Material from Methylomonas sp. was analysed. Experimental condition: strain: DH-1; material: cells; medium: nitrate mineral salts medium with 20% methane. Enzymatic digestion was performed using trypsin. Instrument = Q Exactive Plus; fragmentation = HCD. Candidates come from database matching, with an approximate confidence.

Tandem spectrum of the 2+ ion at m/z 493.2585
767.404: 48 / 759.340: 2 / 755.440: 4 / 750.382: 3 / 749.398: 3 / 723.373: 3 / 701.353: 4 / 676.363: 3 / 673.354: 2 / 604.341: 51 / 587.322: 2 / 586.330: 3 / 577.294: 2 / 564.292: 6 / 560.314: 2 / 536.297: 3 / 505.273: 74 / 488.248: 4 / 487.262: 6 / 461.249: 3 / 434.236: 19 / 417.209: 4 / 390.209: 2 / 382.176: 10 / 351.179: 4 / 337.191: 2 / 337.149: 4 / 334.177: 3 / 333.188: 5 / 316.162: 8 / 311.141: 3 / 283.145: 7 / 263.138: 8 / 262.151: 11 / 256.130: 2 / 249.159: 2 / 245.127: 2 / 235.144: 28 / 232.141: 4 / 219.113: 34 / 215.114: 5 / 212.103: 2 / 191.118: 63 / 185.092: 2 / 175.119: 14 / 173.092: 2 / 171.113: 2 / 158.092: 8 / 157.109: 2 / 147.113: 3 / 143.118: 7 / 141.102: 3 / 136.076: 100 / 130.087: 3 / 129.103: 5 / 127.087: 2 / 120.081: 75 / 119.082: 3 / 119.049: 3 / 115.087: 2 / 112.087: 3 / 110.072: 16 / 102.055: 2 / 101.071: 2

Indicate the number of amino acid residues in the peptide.
Residue count: 9.

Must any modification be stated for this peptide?
No.

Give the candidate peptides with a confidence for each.
AFYVATTGR
Conf.: high, 99%
Alternative assignments: none in contention

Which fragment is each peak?
m/z 112.087: immonium R-NH3
m/z 120.081: immonium F
m/z 136.076: immonium Y
m/z 143.118: int. VA-CO
m/z 157.109: y1-H2O
m/z 158.092: y1-NH3
m/z 171.113: int. VA
m/z 173.092: int. AT
m/z 175.119: y1
m/z 191.118: a2
m/z 215.114: y2-NH3
m/z 219.113: b2
m/z 232.141: y2
m/z 235.144: int. YV-CO
m/z 263.138: int. YV
m/z 283.145: int. FY-CO
m/z 311.141: int. FY
m/z 316.162: y3-NH3
m/z 333.188: y3
m/z 334.177: int. YVA
m/z 382.176: b3
m/z 417.209: y4-NH3
m/z 434.236: y4
m/z 487.262: y5-H2O
m/z 488.248: y5-NH3
m/z 505.273: y5
m/z 586.330: y6-H2O
m/z 604.341: y6
m/z 749.398: y7-H2O
m/z 750.382: y7-NH3
m/z 767.404: y7

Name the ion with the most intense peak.
m/z 136.076: immonium Y, the immonium ion of tyrosine.

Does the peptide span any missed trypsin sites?
No, none.

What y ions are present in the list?
y1, y2, y3, y4, y5, y6 and y7.

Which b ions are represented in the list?
b2 and b3.